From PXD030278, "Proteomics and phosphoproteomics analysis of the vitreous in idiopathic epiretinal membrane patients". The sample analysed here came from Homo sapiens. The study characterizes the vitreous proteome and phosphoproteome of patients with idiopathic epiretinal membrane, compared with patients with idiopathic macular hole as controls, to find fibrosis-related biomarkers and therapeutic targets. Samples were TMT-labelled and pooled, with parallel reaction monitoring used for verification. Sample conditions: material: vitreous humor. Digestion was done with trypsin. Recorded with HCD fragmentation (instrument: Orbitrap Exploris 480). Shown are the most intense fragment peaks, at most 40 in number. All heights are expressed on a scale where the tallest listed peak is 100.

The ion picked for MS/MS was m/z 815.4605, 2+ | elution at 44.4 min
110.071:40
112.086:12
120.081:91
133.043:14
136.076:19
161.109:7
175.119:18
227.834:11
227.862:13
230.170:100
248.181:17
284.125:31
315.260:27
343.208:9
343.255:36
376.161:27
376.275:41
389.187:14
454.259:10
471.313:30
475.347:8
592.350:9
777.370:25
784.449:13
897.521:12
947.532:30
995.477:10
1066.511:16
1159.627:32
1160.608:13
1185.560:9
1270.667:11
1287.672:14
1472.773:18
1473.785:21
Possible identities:
1) (tmt)-IQPDTIIQVW(diox)R (90%)
Modified residues: a TMT 6/10/11-plex tag on the N-terminus and dioxidation on W10
Error: -1.5 ppm
Share of listed intensity explained: 39%
Bond coverage: 6 of 10
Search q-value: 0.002
Organism: Homo sapiens
Residues whose order the peaks leave open: P3-D4, I7-W10
Annotation:
110.071:40 <unassigned>
112.086:12 <imm. R-NH3>
120.081:91 <unassigned>
133.043:14 <unassigned>
136.076:19 <unassigned>
161.109:7 <unassigned>
175.119:18 <y1>
227.834:11 <unassigned>
227.862:13 <unassigned>
230.170:100 <tag ion>
248.181:17 <unassigned>
284.125:31 <unassigned>
315.260:27 <a1>
343.208:9 <unassigned>
343.255:36 <b1>
376.161:27 <y2-NH3>
376.275:41 <unassigned>
389.187:14 <unassigned>
454.259:10 <unassigned>
471.313:30 <b2>
475.347:8 <unassigned>
592.350:9 <unassigned>
777.370:25 <unassigned>
784.449:13 <b5>
897.521:12 <b6>
947.532:30 <y7>
995.477:10 <unassigned>
1066.511:16 <unassigned>
1159.627:32 <unassigned>
1160.608:13 <unassigned>
1185.560:9 <unassigned>
1270.667:11 <unassigned>
1287.672:14 <y10>
1472.773:18 <unassigned>
1473.785:21 <unassigned>